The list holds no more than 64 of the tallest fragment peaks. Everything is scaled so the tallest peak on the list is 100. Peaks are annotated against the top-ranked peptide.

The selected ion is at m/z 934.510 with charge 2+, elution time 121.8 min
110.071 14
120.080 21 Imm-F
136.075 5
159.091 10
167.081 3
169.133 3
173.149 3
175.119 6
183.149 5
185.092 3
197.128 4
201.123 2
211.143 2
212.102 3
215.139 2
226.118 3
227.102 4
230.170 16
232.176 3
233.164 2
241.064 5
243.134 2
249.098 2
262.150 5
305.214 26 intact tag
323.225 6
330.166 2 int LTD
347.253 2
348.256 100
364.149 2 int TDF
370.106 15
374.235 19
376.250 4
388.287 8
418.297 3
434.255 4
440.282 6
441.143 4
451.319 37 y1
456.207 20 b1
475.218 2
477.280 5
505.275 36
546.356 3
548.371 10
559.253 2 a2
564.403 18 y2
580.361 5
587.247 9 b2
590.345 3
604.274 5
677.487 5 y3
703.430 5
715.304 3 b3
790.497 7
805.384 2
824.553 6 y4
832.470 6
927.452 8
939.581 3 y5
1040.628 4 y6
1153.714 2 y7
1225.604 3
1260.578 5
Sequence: [TMTpro]-C[Trioxidation]MQLTDFILK[TMTpro] 0.90
Modified residues: a TMTpro tag on the N-terminus, trioxidation on C1 and a TMTpro tag on K10
Chemical formula: C70[13C]14H140N14[15N]4O24S2
Intensity explained: 30%
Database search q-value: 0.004
Observed mass: 1867.005 Da
Order not shown by the fragments: none

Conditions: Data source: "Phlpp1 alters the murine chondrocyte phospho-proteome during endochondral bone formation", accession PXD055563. Species sampled: Mus musculus. Sample details: material: chondrocytes; extract: total protein (unenriched); fraction: 12. Protein cleavage by trypsin. MS/MS acquired on Orbitrap Fusion Lumos.